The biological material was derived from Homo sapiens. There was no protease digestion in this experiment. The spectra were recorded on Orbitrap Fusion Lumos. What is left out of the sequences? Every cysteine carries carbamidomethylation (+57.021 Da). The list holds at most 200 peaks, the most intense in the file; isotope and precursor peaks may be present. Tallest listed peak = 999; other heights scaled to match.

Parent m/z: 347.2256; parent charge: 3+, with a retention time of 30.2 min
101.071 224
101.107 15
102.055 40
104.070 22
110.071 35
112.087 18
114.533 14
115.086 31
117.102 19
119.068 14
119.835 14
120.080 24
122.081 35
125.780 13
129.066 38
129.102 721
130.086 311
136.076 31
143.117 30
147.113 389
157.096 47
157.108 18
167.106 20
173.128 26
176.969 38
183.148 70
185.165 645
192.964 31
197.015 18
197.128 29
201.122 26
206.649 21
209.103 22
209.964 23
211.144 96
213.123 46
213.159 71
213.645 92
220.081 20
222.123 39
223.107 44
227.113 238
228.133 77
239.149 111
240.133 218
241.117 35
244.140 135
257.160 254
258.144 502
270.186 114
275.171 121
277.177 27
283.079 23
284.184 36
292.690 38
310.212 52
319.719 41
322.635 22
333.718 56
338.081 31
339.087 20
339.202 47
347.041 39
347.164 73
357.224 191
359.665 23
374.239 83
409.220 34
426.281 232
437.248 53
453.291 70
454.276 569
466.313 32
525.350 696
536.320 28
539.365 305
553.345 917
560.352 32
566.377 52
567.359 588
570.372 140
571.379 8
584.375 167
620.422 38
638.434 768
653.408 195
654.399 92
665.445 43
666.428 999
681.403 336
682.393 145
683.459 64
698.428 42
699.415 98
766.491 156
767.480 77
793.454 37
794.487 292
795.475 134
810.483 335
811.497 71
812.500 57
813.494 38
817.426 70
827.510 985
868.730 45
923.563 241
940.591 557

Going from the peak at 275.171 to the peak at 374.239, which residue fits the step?
The match is valine (V): gap 99.068, residue mass 99.068.

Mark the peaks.
ion	m/z
y1+	147.11
y2+	275.17
y3+	374.24
y5+	584.38
y5++	292.69
y7+	827.51
y8+	940.59
b2+	213.16
b5+	553.35
b5++	277.18
b6+	666.43
b6++	333.72
y1-H2O+	129.10
y1-NH3+	130.09
y2-H2O+	257.16
y2-NH3+	258.14
y7-NH3+	810.48
y8-NH3+	923.56
b5-NH3+	536.32
a2+	185.17
a5+	525.35
a6+	638.43
int(IS-CO)	173.13
int(PI-CO)	183.15
int(IS)	201.12
int(PI)	211.14
int(VQ)	228.13
int(SR)	244.14
int(PIV)	310.21
int(ISR)	357.22
int(ISRP)	454.28
int(RPIV)	466.31
Q immonium	101.07
K immonium	101.11
R-NH3 immonium	112.09

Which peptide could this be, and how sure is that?
VISRPIVQK - near certain, 99%